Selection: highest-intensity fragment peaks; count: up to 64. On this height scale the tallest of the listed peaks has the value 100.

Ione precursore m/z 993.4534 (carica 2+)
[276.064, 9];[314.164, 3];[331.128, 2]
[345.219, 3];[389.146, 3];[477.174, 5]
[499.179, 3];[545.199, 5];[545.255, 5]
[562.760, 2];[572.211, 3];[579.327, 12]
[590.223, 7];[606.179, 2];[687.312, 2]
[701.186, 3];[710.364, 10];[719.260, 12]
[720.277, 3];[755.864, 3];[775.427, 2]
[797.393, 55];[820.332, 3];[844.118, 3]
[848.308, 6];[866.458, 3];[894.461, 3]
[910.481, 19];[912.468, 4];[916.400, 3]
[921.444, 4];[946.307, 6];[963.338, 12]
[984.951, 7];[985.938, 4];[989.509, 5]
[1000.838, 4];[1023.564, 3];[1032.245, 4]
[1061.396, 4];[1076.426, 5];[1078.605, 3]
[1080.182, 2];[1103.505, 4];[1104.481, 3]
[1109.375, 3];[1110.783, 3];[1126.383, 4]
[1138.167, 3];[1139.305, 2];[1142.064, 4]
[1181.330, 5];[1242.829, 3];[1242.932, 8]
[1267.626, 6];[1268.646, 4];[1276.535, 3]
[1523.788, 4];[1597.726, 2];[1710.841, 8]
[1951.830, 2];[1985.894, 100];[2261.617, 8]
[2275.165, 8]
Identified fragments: y3 345.22, y5 579.33, y6 710.36, y7 797.39, y8 910.48, y9 1023.56, y11 1267.63, y13++ 755.86, y14 1597.73, y15 1710.84, b2 276.06, b3 389.15, b5 590.22, b6 719.26, b7 848.31, b8 963.34, b9 1076.43, b11 1276.54, b5-H2O 572.21, b8-NH3 946.31, precursor-NH3++ 984.95, precursor 1985.89
Candidate: C(+57.02)DLSNEEDILSMFSAVR
Certainty: 0.99
Chemical formula: C82H132N22O31S2 | Calculated mass: 1984.8870 Da | Precursor mass error: +2.6 ppm | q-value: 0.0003 | Protein: Dehydrogenase/reductase SDR family member 11 (Dhrs11, Q3U0B3) | Species: Mus musculus | Precursor neutral mass: 1984.892 Da

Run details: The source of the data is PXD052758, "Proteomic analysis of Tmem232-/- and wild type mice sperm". Sampled organism(s): Mus musculus. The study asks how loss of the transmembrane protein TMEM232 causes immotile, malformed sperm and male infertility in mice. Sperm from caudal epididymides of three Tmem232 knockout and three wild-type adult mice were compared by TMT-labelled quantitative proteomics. Recorded for this sample: material: sperm from caudal epididymis; time: 8 weeks old; multiplexed genotypes: Tmem232 knockout and wild type. Enzyme used for proteolysis: trypsin. The measurements were made on timsTOF Pro. Processing: isotope clusters collapsed and converted to charge 1; other peaks left as measured.